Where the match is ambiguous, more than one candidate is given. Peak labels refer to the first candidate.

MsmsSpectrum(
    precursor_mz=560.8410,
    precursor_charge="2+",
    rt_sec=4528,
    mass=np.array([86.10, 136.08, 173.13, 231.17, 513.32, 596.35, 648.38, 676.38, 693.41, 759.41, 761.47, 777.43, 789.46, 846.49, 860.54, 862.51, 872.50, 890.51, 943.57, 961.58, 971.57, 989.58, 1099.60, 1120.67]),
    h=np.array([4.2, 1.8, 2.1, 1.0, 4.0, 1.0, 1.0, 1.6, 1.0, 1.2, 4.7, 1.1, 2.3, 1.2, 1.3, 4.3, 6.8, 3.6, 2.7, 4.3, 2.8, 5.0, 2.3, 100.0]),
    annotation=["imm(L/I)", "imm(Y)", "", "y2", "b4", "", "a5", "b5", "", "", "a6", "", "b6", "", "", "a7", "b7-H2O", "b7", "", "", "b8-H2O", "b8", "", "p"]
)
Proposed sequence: RLKDYLTVL
Estimated confidence: 0.99
Calculated mass: 1119.6652 Da | Precursor error: +2.0 ppm | Share of listed intensity explained: 89% | Source protein: Ubiquitin carboxyl-terminal hydrolase 25 (USP25, Q9UHP3) | Neutral mass: 1119.667 Da | Order taken from the database: R1-D4

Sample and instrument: This sample is of Homo sapiens origin. Conditions of this sample: run type: fraction series; strain: SK-N-MC expressing HLA-A*02:01; material: cells; health: Ewing sarcoma; treatment: untreated; extract: HLA class I peptides (bb7.2 immunoprecipitation); fraction: 8. Note that the peptides were measured with no protease digestion. The experiment used Orbitrap Fusion as its mass spectrometer.